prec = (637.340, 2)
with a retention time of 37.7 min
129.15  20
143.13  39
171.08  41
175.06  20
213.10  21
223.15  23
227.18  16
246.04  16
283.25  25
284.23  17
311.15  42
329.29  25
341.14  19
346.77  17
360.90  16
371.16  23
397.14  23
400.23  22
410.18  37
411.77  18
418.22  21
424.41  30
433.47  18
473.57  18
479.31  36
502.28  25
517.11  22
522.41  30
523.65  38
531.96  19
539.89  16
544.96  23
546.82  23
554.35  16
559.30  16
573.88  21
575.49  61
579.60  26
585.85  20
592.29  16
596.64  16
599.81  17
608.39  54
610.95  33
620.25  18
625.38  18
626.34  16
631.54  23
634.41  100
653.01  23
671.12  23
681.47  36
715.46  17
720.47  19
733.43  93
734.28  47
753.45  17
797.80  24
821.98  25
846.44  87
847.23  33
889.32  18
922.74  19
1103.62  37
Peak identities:
175.06,y1
418.22,y4
634.41,y6
733.43,y7
846.44,y8
473.57,y9^2
1103.62,y11
171.08,b2
329.29,b4
311.15,b4-H2O
143.13,a2
400.23,y4-H2O or a5
734.28,y7+i
Putative peptide: VAGTVLVSEGEGR
Estimated probability: 0.99
Elemental formula: C53H92N16O20
Calculated monoisotopic mass: 1272.6674 Da
Bonds covered: 7 of 12
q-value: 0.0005
From protein: ATP-binding protein Uup (uup, A0AAX3W9Y0)
Residues: 468-480
Taxon: Methylorubrum extorquens
Precursor neutral mass: 1272.665 Da
Residues whose order the peaks leave open: V1-A2, G3-T4, S8-E9, G10-G12

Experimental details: Species: Methylorubrum extorquens PA1. The sample: strain: PA1; material: bacterial cells. The digesting enzyme was trypsin. Instrument = Orbitrap Fusion; fragmentation = HCD. Fragment tolerance: 0.5 m/z.